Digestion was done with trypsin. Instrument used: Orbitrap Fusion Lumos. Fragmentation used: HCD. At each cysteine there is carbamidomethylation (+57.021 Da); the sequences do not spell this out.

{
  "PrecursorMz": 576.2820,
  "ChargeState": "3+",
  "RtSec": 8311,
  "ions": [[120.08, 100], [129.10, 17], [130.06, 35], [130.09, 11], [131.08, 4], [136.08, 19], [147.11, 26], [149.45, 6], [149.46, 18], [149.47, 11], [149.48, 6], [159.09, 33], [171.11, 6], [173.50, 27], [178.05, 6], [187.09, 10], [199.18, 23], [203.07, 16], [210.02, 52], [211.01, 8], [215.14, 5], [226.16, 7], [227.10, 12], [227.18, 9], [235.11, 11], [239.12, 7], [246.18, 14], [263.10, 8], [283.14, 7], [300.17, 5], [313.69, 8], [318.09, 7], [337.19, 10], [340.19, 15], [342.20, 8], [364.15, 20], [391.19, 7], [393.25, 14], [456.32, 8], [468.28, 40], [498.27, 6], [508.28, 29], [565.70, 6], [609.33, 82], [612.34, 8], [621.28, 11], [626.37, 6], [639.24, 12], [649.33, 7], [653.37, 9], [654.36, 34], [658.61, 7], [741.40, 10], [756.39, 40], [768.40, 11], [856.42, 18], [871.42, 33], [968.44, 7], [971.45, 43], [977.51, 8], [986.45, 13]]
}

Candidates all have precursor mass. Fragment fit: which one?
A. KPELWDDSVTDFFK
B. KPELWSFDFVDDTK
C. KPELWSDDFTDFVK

The answer is C. Number of matched b and y ions: 6 for A, 6 for B and 14 for C.

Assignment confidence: firm, 99%
Peak identities: 120.08: Imm-F, 129.10: y1-H2O, 130.09: y1-NH3, 147.11: y1, 159.09: Imm-W, 203.07: int SD, 226.16: b2, 227.10: int PE, 235.11: int DF-CO, 246.18: y2, 263.10: int DF, 300.17: int LW, 318.09: int SDD, 337.19: b3-H2O, 340.19: int PEL, 364.15: int DFT, 393.25: y3, 468.28: b4, 508.28: y4, 609.33: y5, 621.28: y10-H2O++, 626.37: a5, 654.36: b5, 741.40: b6, 756.39: y6, 856.42: b7, 871.42: y7, 968.44: y8-H2O, 971.45: b8, 986.45: y8